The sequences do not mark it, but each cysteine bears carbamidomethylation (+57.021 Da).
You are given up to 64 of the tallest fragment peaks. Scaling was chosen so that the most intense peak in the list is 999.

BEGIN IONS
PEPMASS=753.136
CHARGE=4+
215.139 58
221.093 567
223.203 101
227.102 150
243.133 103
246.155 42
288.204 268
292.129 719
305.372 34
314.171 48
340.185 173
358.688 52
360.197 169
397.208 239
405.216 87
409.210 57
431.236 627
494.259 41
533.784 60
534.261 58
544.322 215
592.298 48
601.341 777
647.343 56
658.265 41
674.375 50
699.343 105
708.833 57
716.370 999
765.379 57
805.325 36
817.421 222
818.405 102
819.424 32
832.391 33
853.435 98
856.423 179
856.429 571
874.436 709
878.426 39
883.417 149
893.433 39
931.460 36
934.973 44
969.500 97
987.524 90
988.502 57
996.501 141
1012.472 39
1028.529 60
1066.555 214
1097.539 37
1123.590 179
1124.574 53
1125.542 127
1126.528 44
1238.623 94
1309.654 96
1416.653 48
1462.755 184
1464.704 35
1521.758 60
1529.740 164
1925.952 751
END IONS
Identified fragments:
y2 +AR	246.16
y3 +N	360.20
y4 +A	431.24
y5 +L	544.32
y6 +G	601.34
y7 +N[Deamidated]	716.37
y7²⁺	358.69
y8 +T	817.42
y8²⁺	409.21
y9 +G	874.44
y10 +I	987.52
y10²⁺	494.26
y23²⁺	1238.62
b2 +GY	221.09
b3 +A	292.13
b4 +L	405.22
b5 +E	534.26
b6 +L	647.34
b12	1416.65
b12²⁺	708.83
b13 +L	1529.74
b13²⁺	765.38
b15²⁺ +PE	878.43
b16²⁺ +L	934.97
b17 +G	1925.95
y7-NH3	699.34
y9-H2O	856.43
y10-H2O	969.50
y11-H2O	1066.56
y11-H2O²⁺	533.78
y12-H2O	1123.59
y12-NH3	1124.57
y15-H2O	1462.76
int LE-CO	215.14
int PE	227.10
int LE	243.13
int ALE	314.17
int LPE	340.19
int PELG	397.21
Likeliest peptide: GYALELYQGHFHLPELGPIGTN[Deamidated]GLANAR
ID confidence: 0.99
Mods: deamidation on N22
Elemental formula: C137H205N37O40
Calculated monoisotopic mass: 3008.5145 Da
Explained intensity: 82%
Residues the ladder does not order: G1-Y2, Y7-H12, P14-E15, A27-R28

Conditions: Sample: Verticillium dahliae JR2. Sample conditions: strain: JR2; material: mycelium; medium: simulated xylem medium; time: 2 days; extract: GFP pull-down eluate. Digestion enzyme: trypsin. Spectra from Q Exactive HF. Note that fragments of known charge are reported as if singly charged.